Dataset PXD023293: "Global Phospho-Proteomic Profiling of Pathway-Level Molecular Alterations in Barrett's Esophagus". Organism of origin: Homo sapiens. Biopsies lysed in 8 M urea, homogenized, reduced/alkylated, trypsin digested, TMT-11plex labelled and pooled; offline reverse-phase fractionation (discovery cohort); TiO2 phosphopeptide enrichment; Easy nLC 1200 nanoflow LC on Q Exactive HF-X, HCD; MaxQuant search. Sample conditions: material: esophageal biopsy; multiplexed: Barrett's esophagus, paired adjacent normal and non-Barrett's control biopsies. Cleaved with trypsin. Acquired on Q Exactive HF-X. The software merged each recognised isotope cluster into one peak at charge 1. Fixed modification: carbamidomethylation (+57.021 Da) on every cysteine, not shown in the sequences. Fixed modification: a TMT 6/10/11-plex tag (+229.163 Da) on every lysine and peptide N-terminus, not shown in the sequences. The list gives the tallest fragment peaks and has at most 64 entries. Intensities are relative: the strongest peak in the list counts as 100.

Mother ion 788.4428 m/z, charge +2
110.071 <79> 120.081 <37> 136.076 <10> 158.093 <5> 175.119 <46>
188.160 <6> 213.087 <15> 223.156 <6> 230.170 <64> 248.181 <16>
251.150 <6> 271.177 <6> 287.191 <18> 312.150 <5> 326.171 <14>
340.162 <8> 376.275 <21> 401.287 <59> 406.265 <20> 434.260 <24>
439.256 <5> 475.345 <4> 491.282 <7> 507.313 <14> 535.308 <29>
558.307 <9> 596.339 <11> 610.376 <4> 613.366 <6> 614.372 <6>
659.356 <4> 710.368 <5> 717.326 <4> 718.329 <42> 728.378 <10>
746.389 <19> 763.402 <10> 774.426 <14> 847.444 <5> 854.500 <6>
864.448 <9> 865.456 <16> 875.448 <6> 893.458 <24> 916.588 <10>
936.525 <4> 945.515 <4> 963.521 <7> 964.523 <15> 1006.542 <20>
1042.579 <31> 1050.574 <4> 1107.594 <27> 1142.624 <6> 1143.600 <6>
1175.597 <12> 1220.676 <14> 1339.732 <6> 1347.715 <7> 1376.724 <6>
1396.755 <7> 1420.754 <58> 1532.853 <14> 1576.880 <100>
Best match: GFTPMTVPDLLR
Est. probability: 99%
Modified residues: only the fixed ones
Formula: C69[13C]4H119N16[15N]O19S
Theoretical neutral mass: 1574.8693 Da
Mass error: +1.1 ppm
Explained intensity: 37%
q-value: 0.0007
Source protein: Serine--tRNA ligase, mitochondrial (SARS2, Q9NP81)
Species: Homo sapiens
Precursor neutral mass: 1574.871 Da
Peaks accounted for: 120.081: imm F | 158.093: y1-NH3 | 175.119: y1 | 230.170: intact tag | 271.177: y2-NH3 | 287.191: b1 | 326.171: int(PDL) | 401.287: y3 | 406.265: a2 | 434.260: b2 | 439.256: int(PDLL) | 507.313: a3 | 535.308: b3 | 596.339: y5-NH3 | 613.366: y5 | 763.402: b5 | 864.448: b6 | 945.515: b7-H2O | 963.521: b7 | 1142.624: y10 | 1175.597: b9